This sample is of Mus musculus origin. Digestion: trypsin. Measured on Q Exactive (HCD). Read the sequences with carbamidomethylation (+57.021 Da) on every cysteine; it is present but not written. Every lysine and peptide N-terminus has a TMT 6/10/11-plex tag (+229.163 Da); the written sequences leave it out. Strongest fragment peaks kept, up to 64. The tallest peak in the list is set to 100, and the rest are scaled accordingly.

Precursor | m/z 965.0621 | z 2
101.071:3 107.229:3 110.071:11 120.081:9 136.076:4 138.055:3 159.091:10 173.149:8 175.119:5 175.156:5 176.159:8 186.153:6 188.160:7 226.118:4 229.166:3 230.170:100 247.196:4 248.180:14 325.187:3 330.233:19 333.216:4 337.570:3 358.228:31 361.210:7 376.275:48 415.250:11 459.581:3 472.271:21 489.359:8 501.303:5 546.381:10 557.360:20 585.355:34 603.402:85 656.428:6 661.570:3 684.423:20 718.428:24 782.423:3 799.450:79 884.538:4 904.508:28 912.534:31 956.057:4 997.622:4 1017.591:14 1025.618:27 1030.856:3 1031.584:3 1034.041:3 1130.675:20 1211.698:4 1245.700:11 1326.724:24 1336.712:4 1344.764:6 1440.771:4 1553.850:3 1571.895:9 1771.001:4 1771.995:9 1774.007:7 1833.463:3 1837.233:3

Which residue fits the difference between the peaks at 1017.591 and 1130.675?
The step is 113.084; leucine or isoleucine (L/I) has residue mass 113.084 and matches it.

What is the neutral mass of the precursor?
Mass (neutral) 1928.110 Da, computed as (m/z − 1.00728) × 2.

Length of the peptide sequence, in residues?
14 residues long.

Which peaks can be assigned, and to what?
Q immonium (101.07) | W immonium (159.09) | tag ion (230.17) | a1 (330.23) | b1 (358.23) | y1 (376.28) | b2 (415.25) | b3 (472.27) | y2 (489.36) | y3 (546.38) | a4 (557.36) | b4 (585.36) | y4 (603.40) | a5 (656.43) | b5 (684.42) | y5 (718.43) | b6-NH3 (782.42) | b6 (799.45) | a7 (884.54) | y6 (904.51) | b7 (912.53) | prec-H2O++ (956.06) | a8 (997.62) | y7 (1017.59) | b8 (1025.62) | y8 (1130.68) | b9 (1211.70) | y9 (1245.70) | b10 (1326.72) | y10 (1344.76) | b12 (1440.77) | b13 (1553.85) | y13 (1571.90)

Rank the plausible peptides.
QGGLVDLLWDGGLK [0.99]

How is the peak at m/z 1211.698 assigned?
That's b9 at m/z 1211.698, in other words the first 9 residues (QGGLVDLLW), charge 1+.

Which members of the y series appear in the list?
y1, y2, y3, y4, y5, y6, y7, y8, y9, y10 and y13.

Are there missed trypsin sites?
None present.

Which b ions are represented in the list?
b1, b2, b3, b4, b5, b6, b7, b8, b9, b10, b12 and b13.